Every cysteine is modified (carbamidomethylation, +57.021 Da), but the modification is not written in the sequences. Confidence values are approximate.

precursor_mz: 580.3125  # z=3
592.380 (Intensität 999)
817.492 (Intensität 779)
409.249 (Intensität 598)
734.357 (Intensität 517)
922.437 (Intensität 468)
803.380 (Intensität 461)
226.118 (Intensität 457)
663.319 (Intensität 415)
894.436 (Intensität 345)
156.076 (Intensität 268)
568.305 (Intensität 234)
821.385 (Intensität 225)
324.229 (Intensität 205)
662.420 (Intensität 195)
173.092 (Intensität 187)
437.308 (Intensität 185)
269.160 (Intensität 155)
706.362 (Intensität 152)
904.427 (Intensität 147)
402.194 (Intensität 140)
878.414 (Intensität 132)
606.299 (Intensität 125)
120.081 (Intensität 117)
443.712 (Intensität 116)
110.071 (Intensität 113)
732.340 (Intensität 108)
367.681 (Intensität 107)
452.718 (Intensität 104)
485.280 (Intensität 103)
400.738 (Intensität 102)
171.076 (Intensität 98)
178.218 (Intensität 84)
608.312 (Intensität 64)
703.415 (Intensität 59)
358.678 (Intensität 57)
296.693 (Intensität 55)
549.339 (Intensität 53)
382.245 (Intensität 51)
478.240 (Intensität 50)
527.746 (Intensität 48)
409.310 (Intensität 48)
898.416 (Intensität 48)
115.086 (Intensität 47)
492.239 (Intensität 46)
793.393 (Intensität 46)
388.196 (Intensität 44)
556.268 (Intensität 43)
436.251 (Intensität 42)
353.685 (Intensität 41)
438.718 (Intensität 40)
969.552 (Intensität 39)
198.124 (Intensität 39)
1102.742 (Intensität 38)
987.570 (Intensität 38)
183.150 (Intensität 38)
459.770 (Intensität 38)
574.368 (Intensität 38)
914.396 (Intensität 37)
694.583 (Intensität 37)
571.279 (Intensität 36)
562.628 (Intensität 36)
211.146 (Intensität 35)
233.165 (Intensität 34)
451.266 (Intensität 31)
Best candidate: SRFSGAGASTPQPLLLH, probability 99%
Precursor error: -0.3 ppm
Share of listed intensity explained: 79%
Backbone bonds with an ion: 10 of 16
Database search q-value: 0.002
Marked peaks: y1 (156.076), y2 (269.160), y3 (382.245), y5 (592.380), y5^2+ (296.693), y7 (817.492), y7^2+ (409.249), y8^2+ (459.770), b4 (478.240), b6 (606.299), b7 (663.319), b8 (734.357), b8^2+ (367.681), b9 (821.385), b10 (922.437), y6-NH3 (703.415), y7-NH3^2+ (400.738), y9-H2O (987.570), b8-H2O^2+ (358.678), b9-H2O (803.380), b9-H2O^2+ (402.194), b10-H2O (904.427), b10-H2O^2+ (452.718), a8 (706.362), a9 (793.393), a10 (894.436), int(PL-CO) (183.150), int(PQ-CO) (198.124), int(PL) (211.146), int(PQ) (226.118), int(PLL) (324.229), int(PQPLL) (549.339), int(PQPLLL) (662.420), H immonium (110.071), F immonium (120.081)

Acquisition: Recorded for this sample: run type: standard; material: synthetic tryptic peptide pool. Run on Orbitrap Fusion ETD, fragmented with HCD. The peptides are synthetic standards.